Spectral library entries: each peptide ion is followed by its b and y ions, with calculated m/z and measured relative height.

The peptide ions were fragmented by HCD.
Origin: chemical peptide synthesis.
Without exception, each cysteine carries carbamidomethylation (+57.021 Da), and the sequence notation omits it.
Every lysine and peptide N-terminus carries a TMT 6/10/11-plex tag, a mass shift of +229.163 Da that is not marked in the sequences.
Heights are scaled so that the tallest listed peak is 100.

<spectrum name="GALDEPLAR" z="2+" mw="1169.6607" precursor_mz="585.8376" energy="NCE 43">
<ms2>
  <ion mz="175.119" relInt="70" annotation="y1+"/>
  <ion mz="246.156" relInt="7" annotation="y2+"/>
  <ion mz="287.192" relInt="9" annotation="b1+"/>
  <ion mz="293.171" relInt="8" annotation="y5++"/>
  <ion mz="358.229" relInt="17" annotation="b2+"/>
  <ion mz="359.240" relInt="7" annotation="y3+"/>
  <ion mz="456.293" relInt="36" annotation="y4+"/>
  <ion mz="471.313" relInt="10" annotation="b3+"/>
  <ion mz="585.336" relInt="28" annotation="y5+"/>
  <ion mz="586.340" relInt="100" annotation="b4+"/>
  <ion mz="700.362" relInt="2" annotation="y6+"/>
  <ion mz="715.382" relInt="25" annotation="b5+"/>
  <ion mz="812.435" relInt="3" annotation="b6+"/>
  <ion mz="813.446" relInt="6" annotation="y7+"/>
</ms2>
</spectrum>

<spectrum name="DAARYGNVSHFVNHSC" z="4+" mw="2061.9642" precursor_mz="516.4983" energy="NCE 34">
<ms2>
  <ion mz="179.048" relInt="40" annotation="y1+"/>
  <ion mz="266.081" relInt="28" annotation="y2+"/>
  <ion mz="322.190" relInt="5" annotation="b4++"/>
  <ion mz="345.197" relInt="17" annotation="b1+"/>
  <ion mz="403.139" relInt="11" annotation="y3+"/>
  <ion mz="416.234" relInt="5" annotation="b2+"/>
  <ion mz="432.232" relInt="3" annotation="b6++"/>
  <ion mz="434.225" relInt="21" annotation="b10+++"/>
  <ion mz="450.693" relInt="5" annotation="y7++"/>
  <ion mz="483.247" relInt="15" annotation="b11+++"/>
  <ion mz="487.271" relInt="4" annotation="b3+"/>
  <ion mz="489.254" relInt="51" annotation="b7++"/>
  <ion mz="516.270" relInt="10" annotation="b12+++"/>
  <ion mz="517.182" relInt="9" annotation="y4+"/>
  <ion mz="538.788" relInt="29" annotation="b8++"/>
  <ion mz="554.285" relInt="24" annotation="b13+++"/>
  <ion mz="582.304" relInt="100" annotation="b9++"/>
  <ion mz="599.971" relInt="3" annotation="b14+++"/>
  <ion mz="616.251" relInt="10" annotation="y5+"/>
  <ion mz="628.982" relInt="2" annotation="b15+++"/>
  <ion mz="650.833" relInt="67" annotation="b10++"/>
  <ion mz="724.368" relInt="17" annotation="b11++"/>
  <ion mz="763.319" relInt="11" annotation="y6+"/>
  <ion mz="773.902" relInt="11" annotation="b12++"/>
  <ion mz="830.923" relInt="19" annotation="b13++"/>
  <ion mz="900.378" relInt="2" annotation="y7+"/>
  <ion mz="977.500" relInt="2" annotation="b7+"/>
  <ion mz="1163.601" relInt="2" annotation="b9+"/>
</ms2>
</spectrum>

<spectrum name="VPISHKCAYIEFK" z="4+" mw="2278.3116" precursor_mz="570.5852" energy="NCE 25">
<ms2>
  <ion mz="262.176" relInt="6" annotation="y2++"/>
  <ion mz="374.246" relInt="8" annotation="b6+++"/>
  <ion mz="376.276" relInt="40" annotation="y1+"/>
  <ion mz="382.237" relInt="6" annotation="b5++"/>
  <ion mz="427.590" relInt="12" annotation="b7+++"/>
  <ion mz="451.269" relInt="59" annotation="b8+++"/>
  <ion mz="505.623" relInt="100" annotation="b9+++"/>
  <ion mz="506.291" relInt="26" annotation="y8+++"/>
  <ion mz="523.344" relInt="47" annotation="y2+"/>
  <ion mz="543.318" relInt="68" annotation="b10+++"/>
  <ion mz="551.978" relInt="11" annotation="y9+++"/>
  <ion mz="586.332" relInt="69" annotation="b11+++"/>
  <ion mz="635.355" relInt="18" annotation="b12+++"/>
  <ion mz="652.387" relInt="69" annotation="y3+"/>
  <ion mz="676.400" relInt="8" annotation="b8++"/>
  <ion mz="757.931" relInt="16" annotation="b9++"/>
  <ion mz="758.934" relInt="14" annotation="y8++"/>
  <ion mz="765.471" relInt="34" annotation="y4+"/>
  <ion mz="814.473" relInt="13" annotation="b10++"/>
  <ion mz="878.995" relInt="6" annotation="b11++"/>
  <ion mz="928.534" relInt="17" annotation="y5+"/>
  <ion mz="1159.602" relInt="5" annotation="y7+"/>
</ms2>
</spectrum>

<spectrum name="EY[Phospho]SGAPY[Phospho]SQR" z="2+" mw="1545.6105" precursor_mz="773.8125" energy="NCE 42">
<ms2>
  <ion mz="175.119" relInt="100" annotation="y1+"/>
  <ion mz="303.178" relInt="13" annotation="y2+"/>
  <ion mz="359.213" relInt="50" annotation="b1+"/>
  <ion mz="390.210" relInt="15" annotation="y3+"/>
  <ion mz="602.242" relInt="17" annotation="b2+"/>
  <ion mz="689.274" relInt="12" annotation="b3+"/>
  <ion mz="730.292" relInt="42" annotation="y5+"/>
  <ion mz="746.296" relInt="45" annotation="b4+"/>
  <ion mz="801.329" relInt="13" annotation="y6+"/>
  <ion mz="817.333" relInt="81" annotation="b5+"/>
  <ion mz="858.351" relInt="17" annotation="y7+"/>
  <ion mz="914.386" relInt="6" annotation="b6+"/>
  <ion mz="945.383" relInt="9" annotation="y8+"/>
  <ion mz="1188.412" relInt="5" annotation="y9+"/>
</ms2>
</spectrum>

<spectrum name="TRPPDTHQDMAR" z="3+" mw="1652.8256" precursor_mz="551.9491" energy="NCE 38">
<ms2>
  <ion mz="175.119" relInt="41" annotation="y1+"/>
  <ion mz="244.163" relInt="8" annotation="b2++"/>
  <ion mz="246.156" relInt="6" annotation="y2+"/>
  <ion mz="377.197" relInt="57" annotation="y3+"/>
  <ion mz="379.174" relInt="12" annotation="y6++"/>
  <ion mz="398.729" relInt="100" annotation="b5++"/>
  <ion mz="429.698" relInt="10" annotation="y7++"/>
  <ion mz="487.319" relInt="6" annotation="b2+"/>
  <ion mz="492.223" relInt="12" annotation="y4+"/>
  <ion mz="517.783" relInt="18" annotation="b7++"/>
  <ion mz="535.738" relInt="6" annotation="y9++"/>
  <ion mz="581.812" relInt="12" annotation="b8++"/>
  <ion mz="584.264" relInt="12" annotation="y10++"/>
  <ion mz="620.282" relInt="25" annotation="y5+"/>
  <ion mz="639.325" relInt="80" annotation="b9++"/>
  <ion mz="704.846" relInt="14" annotation="b10++"/>
  <ion mz="740.364" relInt="10" annotation="b11++"/>
  <ion mz="757.341" relInt="10" annotation="y6+"/>
  <ion mz="796.451" relInt="12" annotation="b5+"/>
  <ion mz="858.389" relInt="41" annotation="y7+"/>
  <ion mz="1167.521" relInt="12" annotation="y10+"/>
</ms2>
</spectrum>

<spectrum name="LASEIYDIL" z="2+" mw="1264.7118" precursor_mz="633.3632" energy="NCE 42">
<ms2>
  <ion mz="132.102" relInt="2" annotation="y1+"/>
  <ion mz="245.186" relInt="5" annotation="y2+"/>
  <ion mz="343.254" relInt="19" annotation="b1+"/>
  <ion mz="414.291" relInt="19" annotation="b2+"/>
  <ion mz="501.323" relInt="18" annotation="b3+"/>
  <ion mz="630.366" relInt="100" annotation="b4+"/>
  <ion mz="743.450" relInt="36" annotation="b5+"/>
  <ion mz="906.513" relInt="4" annotation="b6+"/>
  <ion mz="1021.540" relInt="29" annotation="b7+"/>
</ms2>
</spectrum>

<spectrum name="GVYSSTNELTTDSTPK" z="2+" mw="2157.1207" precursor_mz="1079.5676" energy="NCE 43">
<ms2>
  <ion mz="287.192" relInt="45" annotation="b1+"/>
  <ion mz="376.276" relInt="23" annotation="y1+"/>
  <ion mz="386.260" relInt="53" annotation="b2+"/>
  <ion mz="473.328" relInt="100" annotation="y2+"/>
  <ion mz="549.323" relInt="28" annotation="b3+"/>
  <ion mz="574.376" relInt="5" annotation="y3+"/>
  <ion mz="636.355" relInt="19" annotation="b4+"/>
  <ion mz="661.408" relInt="13" annotation="y4+"/>
  <ion mz="723.387" relInt="11" annotation="b5+"/>
  <ion mz="776.435" relInt="3" annotation="y5+"/>
  <ion mz="824.435" relInt="8" annotation="b6+"/>
  <ion mz="877.483" relInt="3" annotation="y6+"/>
  <ion mz="938.478" relInt="12" annotation="b7+"/>
  <ion mz="978.531" relInt="2" annotation="y7+"/>
  <ion mz="1067.521" relInt="16" annotation="b8+"/>
  <ion mz="1180.605" relInt="5" annotation="b9+"/>
  <ion mz="1281.652" relInt="1" annotation="b10+"/>
  <ion mz="1497.727" relInt="2" annotation="b12+"/>
</ms2>
</spectrum>

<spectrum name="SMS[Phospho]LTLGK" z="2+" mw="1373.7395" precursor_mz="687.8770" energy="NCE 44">
<ms2>
  <ion mz="317.202" relInt="100" annotation="b1+"/>
  <ion mz="376.276" relInt="80" annotation="y1+"/>
  <ion mz="433.297" relInt="81" annotation="y2+"/>
  <ion mz="448.243" relInt="33" annotation="b2+"/>
  <ion mz="546.381" relInt="43" annotation="y3+"/>
  <ion mz="647.429" relInt="28" annotation="y4+"/>
  <ion mz="760.513" relInt="11" annotation="y5+"/>
</ms2>
</spectrum>

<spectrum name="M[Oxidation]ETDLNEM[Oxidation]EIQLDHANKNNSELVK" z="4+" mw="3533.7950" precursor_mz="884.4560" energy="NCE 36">
<ms2>
  <ion mz="376.276" relInt="73" annotation="y1+"/>
  <ion mz="377.206" relInt="9" annotation="b1+"/>
  <ion mz="475.344" relInt="43" annotation="y2+"/>
  <ion mz="506.248" relInt="14" annotation="b2+"/>
  <ion mz="571.333" relInt="5" annotation="y11+++"/>
  <ion mz="588.428" relInt="40" annotation="y3+"/>
  <ion mz="607.296" relInt="13" annotation="b3+"/>
  <ion mz="695.427" relInt="10" annotation="y8++"/>
  <ion mz="717.471" relInt="12" annotation="y4+"/>
  <ion mz="722.323" relInt="100" annotation="b4+"/>
  <ion mz="752.448" relInt="35" annotation="y9++"/>
  <ion mz="787.967" relInt="52" annotation="y10++"/>
  <ion mz="804.503" relInt="25" annotation="y5+"/>
  <ion mz="835.407" relInt="71" annotation="b5+"/>
  <ion mz="856.496" relInt="84" annotation="y11++"/>
  <ion mz="914.010" relInt="46" annotation="y12++"/>
  <ion mz="918.546" relInt="19" annotation="y6+"/>
  <ion mz="949.450" relInt="54" annotation="b6+"/>
  <ion mz="970.552" relInt="31" annotation="y13++"/>
  <ion mz="1032.589" relInt="27" annotation="y7+"/>
  <ion mz="1034.581" relInt="16" annotation="y14++"/>
  <ion mz="1078.492" relInt="30" annotation="b7+"/>
  <ion mz="1091.123" relInt="12" annotation="y15++"/>
  <ion mz="1354.570" relInt="5" annotation="b9+"/>
  <ion mz="1503.890" relInt="6" annotation="y9+"/>
  <ion mz="1574.927" relInt="5" annotation="y10+"/>
</ms2>
</spectrum>

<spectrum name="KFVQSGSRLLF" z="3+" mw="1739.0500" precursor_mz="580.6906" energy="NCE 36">
<ms2>
  <ion mz="166.086" relInt="32" annotation="y1+"/>
  <ion mz="279.170" relInt="16" annotation="y2+"/>
  <ion mz="294.218" relInt="50" annotation="b1++"/>
  <ion mz="367.752" relInt="100" annotation="b2++"/>
  <ion mz="417.286" relInt="89" annotation="b3++"/>
  <ion mz="481.315" relInt="87" annotation="b4++"/>
  <ion mz="524.831" relInt="39" annotation="b5++"/>
  <ion mz="548.355" relInt="8" annotation="y4+"/>
  <ion mz="553.342" relInt="50" annotation="b6++"/>
  <ion mz="587.428" relInt="16" annotation="b1+"/>
  <ion mz="596.858" relInt="55" annotation="b7++"/>
  <ion mz="635.388" relInt="11" annotation="y5+"/>
  <ion mz="674.909" relInt="8" annotation="b8++"/>
  <ion mz="692.409" relInt="34" annotation="y6+"/>
  <ion mz="731.451" relInt="8" annotation="b9++"/>
  <ion mz="734.497" relInt="8" annotation="b2+"/>
  <ion mz="779.441" relInt="87" annotation="y7+"/>
  <ion mz="833.565" relInt="11" annotation="b3+"/>
  <ion mz="907.500" relInt="95" annotation="y8+"/>
  <ion mz="1006.568" relInt="66" annotation="y9+"/>
  <ion mz="1153.636" relInt="63" annotation="y10+"/>
</ms2>
</spectrum>

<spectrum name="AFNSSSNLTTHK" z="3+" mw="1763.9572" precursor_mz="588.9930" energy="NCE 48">
<ms2>
  <ion mz="257.171" relInt="29" annotation="y2++"/>
  <ion mz="301.207" relInt="41" annotation="b1+"/>
  <ion mz="307.695" relInt="3" annotation="y3++"/>
  <ion mz="376.276" relInt="100" annotation="y1+"/>
  <ion mz="448.276" relInt="36" annotation="b2+"/>
  <ion mz="513.335" relInt="42" annotation="y2+"/>
  <ion mz="562.319" relInt="48" annotation="b3+"/>
  <ion mz="614.382" relInt="18" annotation="y3+"/>
  <ion mz="649.351" relInt="26" annotation="b4+"/>
  <ion mz="715.430" relInt="7" annotation="y4+"/>
  <ion mz="736.383" relInt="18" annotation="b5+"/>
  <ion mz="823.415" relInt="17" annotation="b6+"/>
  <ion mz="937.458" relInt="22" annotation="b7+"/>
  <ion mz="1050.542" relInt="3" annotation="b8+"/>
</ms2>
</spectrum>